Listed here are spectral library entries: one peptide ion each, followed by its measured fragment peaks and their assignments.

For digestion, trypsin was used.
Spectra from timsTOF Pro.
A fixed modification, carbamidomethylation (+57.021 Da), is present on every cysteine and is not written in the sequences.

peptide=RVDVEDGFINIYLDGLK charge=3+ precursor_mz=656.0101
<peaks>
[200.140,0.03]
[204.076,0.03]
[231.094,0.03]
[233.159,0.03]
[268.123,0.03]
[287.157,0.04]
[296.195,0.04]
[316.181,0.03]
[317.215,0.08] y3
[371.204,0.13] b3
[371.225,0.03]
[414.231,0.05] y4-18
[432.245,0.08] y4
[432.260,0.06]
[433.243,0.05]
[439.174,0.04]
[450.202,0.04]
[451.232,0.06]
[459.256,0.06] y8-18^2+
[470.270,0.30] b4
[506.177,0.03]
[516.257,0.05] b9^2+
[534.291,0.09]
[545.325,0.21] y5
[564.244,0.04]
[565.334,0.04]
[599.311,0.19] b5
[611.265,0.03]
[625.286,0.08]
[628.255,0.03]
[631.302,0.06]
[638.273,0.03]
[647.364,0.06]
[659.300,0.05]
[708.388,1.00] y6
[714.342,0.39] b6
[715.330,0.08]
[759.327,0.03]
[771.358,0.99] b7
[772.398,0.06]
[776.253,0.03]
[790.397,0.05]
[807.450,0.03]
[821.480,0.22] y7
[832.460,0.03]
[834.391,0.05]
[854.397,0.04]
[872.481,0.04]
[890.431,0.37] a8
[890.472,0.05]
[901.472,0.07]
[905.461,0.03] y16^2+
[908.538,0.05]
[918.427,0.76] b8
[918.478,0.20] y8-17
[918.612,0.04]
[935.513,0.54] y8
[946.488,0.06]
[947.470,0.04]
[1003.514,0.05]
[1049.605,0.09]
[1127.535,0.04] b10-18
[1145.560,0.03] b10
[1146.550,0.10]
</peaks>
Reliability: very strong, 99%

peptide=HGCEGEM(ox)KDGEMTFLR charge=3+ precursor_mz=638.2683
<peaks>
[245.160,0.05]
[256.088,0.07]
[260.110,0.06]
[262.082,0.08]
[281.090,0.05]
[286.148,0.06]
[355.114,0.10] b3
[386.657,0.05]
[411.535,0.06]
[441.672,0.05]
[454.634,0.06]
[475.589,0.08]
[479.698,0.05]
[481.176,0.13]
[484.158,0.17] b4
[490.684,0.07]
[498.690,0.06]
[510.149,0.07]
[534.173,0.08]
[536.318,0.31] y4
[549.779,0.06]
[552.193,0.05]
[568.272,0.06]
[574.575,0.06]
[578.206,0.05]
[591.721,0.19]
[593.237,0.05]
[595.216,0.05]
[607.137,0.06]
[607.760,0.06]
[611.269,0.05]
[619.735,0.06]
[623.301,0.06]
[624.223,0.05]
[625.746,0.06]
[632.272,0.06] prec-18^3+
[642.229,0.19] a6
[648.238,0.06]
[652.752,0.05]
[653.214,0.09]
[667.354,0.36] y5
[670.220,0.44] b6
[685.250,0.07]
[686.815,0.05] y11^2+
[689.247,0.08] b12^2+
[691.317,0.06]
[715.823,0.08]
[753.260,0.23] b7-64
[756.262,0.05]
[765.727,0.07]
[790.276,0.06]
[796.390,0.16] y6
[797.413,0.10]
[817.266,0.24] b7
[835.307,0.06]
[843.859,0.06]
[853.419,0.97] y7
[879.360,0.06] y15-18^2+
[882.356,0.06]
[968.446,0.85] y8
[1096.535,0.13] y9
[1711.727,0.23] y15-64
[1775.723,0.29] y15
[1848.797,1.00]
</peaks>
Reliability: very strong, 99%

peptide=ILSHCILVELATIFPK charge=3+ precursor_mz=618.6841
<peaks>
[292.151,0.23]
[338.189,0.11]
[348.692,0.11]
[349.196,0.14]
[349.695,0.19]
[386.200,0.09]
[387.209,0.17]
[388.115,0.16]
[391.232,0.16] y3
[392.235,0.18]
[397.183,0.11]
[397.208,0.14]
[398.226,0.11]
[413.235,0.10] int. VELA
[433.238,0.15]
[451.262,0.34] b4
[454.771,0.14]
[468.259,0.11]
[468.293,0.11]
[470.218,0.21]
[472.284,0.11]
[480.273,0.10]
[499.209,0.10]
[500.206,0.13]
[500.295,0.15] y9-18^2+
[510.287,0.10]
[512.187,0.10]
[514.286,0.09] y13^3+
[519.251,0.09]
[565.718,0.15]
[583.297,0.15] a5
[594.266,0.15]
[603.266,0.14]
[605.364,0.76] y5
[610.768,0.11]
[610.795,0.11]
[611.295,0.83] b5
[613.297,0.16]
[620.306,0.10]
[622.271,0.14]
[633.373,0.40]
[637.349,0.11]
[650.287,0.09]
[657.362,0.10]
[659.397,0.10]
[676.402,0.45] y6
[680.361,0.10]
[695.361,0.12]
[696.377,0.10]
[706.370,0.11] b6-18
[712.367,0.09]
[724.374,1.00] b6
[724.447,0.12]
[726.376,0.16]
[738.450,0.11]
[789.480,0.23] y7
[790.379,0.12]
[801.477,0.09]
[814.951,0.11]
[819.448,0.25] b7-18
[837.462,0.89] b7
[918.527,0.46] y8
[937.551,0.10]
[1066.585,0.12]
</peaks>
Reliability: very strong, 99%